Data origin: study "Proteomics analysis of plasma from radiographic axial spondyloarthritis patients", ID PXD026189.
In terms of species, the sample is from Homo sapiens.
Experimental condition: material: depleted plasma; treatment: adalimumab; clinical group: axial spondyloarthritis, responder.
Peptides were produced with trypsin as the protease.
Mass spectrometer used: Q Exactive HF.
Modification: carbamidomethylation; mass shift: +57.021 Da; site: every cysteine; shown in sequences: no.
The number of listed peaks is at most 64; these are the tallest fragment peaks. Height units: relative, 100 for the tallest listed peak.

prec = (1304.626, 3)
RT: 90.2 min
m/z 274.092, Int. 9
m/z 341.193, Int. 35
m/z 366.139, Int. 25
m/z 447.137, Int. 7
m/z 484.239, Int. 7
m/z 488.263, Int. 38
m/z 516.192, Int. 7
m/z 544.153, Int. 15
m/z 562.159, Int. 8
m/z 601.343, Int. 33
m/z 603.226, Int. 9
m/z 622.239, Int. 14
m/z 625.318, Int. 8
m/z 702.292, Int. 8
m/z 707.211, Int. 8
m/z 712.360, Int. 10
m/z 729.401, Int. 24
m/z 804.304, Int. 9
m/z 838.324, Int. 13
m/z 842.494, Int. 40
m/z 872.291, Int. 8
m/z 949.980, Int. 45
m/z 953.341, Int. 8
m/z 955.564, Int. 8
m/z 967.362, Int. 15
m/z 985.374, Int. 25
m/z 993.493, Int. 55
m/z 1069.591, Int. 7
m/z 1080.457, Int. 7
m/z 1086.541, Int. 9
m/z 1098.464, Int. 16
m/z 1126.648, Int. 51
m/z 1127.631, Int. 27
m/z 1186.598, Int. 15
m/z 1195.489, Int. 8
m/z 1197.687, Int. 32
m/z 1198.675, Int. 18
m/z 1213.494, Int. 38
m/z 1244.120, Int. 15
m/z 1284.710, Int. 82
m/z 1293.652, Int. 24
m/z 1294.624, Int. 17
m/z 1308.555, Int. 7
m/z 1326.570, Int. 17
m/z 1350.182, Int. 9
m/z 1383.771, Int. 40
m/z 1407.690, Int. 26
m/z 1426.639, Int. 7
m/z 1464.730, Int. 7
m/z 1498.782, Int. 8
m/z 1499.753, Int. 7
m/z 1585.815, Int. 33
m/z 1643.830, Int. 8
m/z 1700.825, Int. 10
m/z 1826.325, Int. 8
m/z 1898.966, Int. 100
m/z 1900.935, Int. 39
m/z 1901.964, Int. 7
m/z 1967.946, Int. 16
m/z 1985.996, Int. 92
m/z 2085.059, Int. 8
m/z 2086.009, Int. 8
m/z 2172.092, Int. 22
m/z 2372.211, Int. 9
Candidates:
- IFSEDDDYIDIVDSLSVSPTDSDVSAGNILQLFHGK (99%)
Calculated mass: 3910.8636 Da | Share of listed intensity explained: 76% | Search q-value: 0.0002 | Protein match: Heparin cofactor 2 (SERPIND1, P05546) | Species: Homo sapiens
Interpreted peaks: y3 at 341.193; int(SEDD) at 447.137; y4 at 488.263; int(PTDSD) at 516.192; y5 at 601.343; y6 at 729.401; b7-H2O at 804.304; y7 at 842.494; y18(2+) at 949.980; y8 at 955.564; b8-H2O at 967.362; b8 at 985.374; y19(2+) at 993.493; b9-H2O at 1080.457; y21(2+) at 1086.541; b9 at 1098.464; y10 at 1126.648; y23(2+) at 1186.598; b10-H2O at 1195.489; y11 at 1197.687; b10 at 1213.494; y24(2+) at 1244.120; y12 at 1284.710; y25(2+) at 1293.652; b11-H2O at 1308.555; b11 at 1326.570; y26(2+) at 1350.182; y13 at 1383.771; y27(2+) at 1407.690; y14 at 1498.782; y15 at 1585.815; y18 at 1898.966; y19-H2O at 1967.946; y19 at 1985.996; y20 at 2085.059; y21 at 2172.092; y23 at 2372.211